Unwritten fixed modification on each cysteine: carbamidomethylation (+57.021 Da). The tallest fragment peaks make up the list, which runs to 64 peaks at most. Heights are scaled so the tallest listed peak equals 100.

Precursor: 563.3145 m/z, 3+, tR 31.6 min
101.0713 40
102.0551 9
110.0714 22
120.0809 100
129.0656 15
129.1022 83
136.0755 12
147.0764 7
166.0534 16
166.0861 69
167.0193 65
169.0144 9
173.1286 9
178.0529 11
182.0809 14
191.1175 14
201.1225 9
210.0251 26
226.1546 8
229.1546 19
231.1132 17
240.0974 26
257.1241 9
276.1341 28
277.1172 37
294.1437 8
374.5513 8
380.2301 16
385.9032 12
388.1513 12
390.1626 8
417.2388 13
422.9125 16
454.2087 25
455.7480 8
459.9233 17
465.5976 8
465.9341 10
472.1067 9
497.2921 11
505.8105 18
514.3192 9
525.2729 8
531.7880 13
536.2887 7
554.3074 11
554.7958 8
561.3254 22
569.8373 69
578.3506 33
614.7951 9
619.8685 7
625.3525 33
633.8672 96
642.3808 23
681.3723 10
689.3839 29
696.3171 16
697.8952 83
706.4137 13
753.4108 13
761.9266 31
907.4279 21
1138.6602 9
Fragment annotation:
101.07 imm(Q)
102.06 imm(E)
120.08 imm(F)
166.09 y1+
257.12 internal-QQ
276.13 y2-H2O+
277.12 y2-NH3+
294.14 y2+
497.29 b9-NH3++
505.81 b9++
561.33 b10-NH3++
569.84 b10++
625.35 b11-NH3++
633.87 b11++
689.38 b12-NH3++
697.90 b12++
753.41 b13-NH3++
761.93 b13++
1138.66 b10+
Proposed peptide: KGIKLREANQQQQF
Certainty: 90%
Monoisotopic mass: 1686.9166 Da | Intensity explained: 49% | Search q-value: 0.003 | Protein match: Spectrin alpha chain, non-erythrocytic 1 (SPTAN1, Q13813) | Residues: 670-683

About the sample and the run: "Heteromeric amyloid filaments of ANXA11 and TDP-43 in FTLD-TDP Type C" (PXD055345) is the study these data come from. This sample is of Homo sapiens origin. Sample conditions: material: prefrontal cortex, sarkosyl-insoluble filament extract; clinical group: FTLD-TDP type C; extract: sarkosyl-insoluble, chymotrypsin digest; fraction: 2. Digestion was done with chymotrypsin. Fragment spectra were generated by HCD and measured on Q Exactive Plus.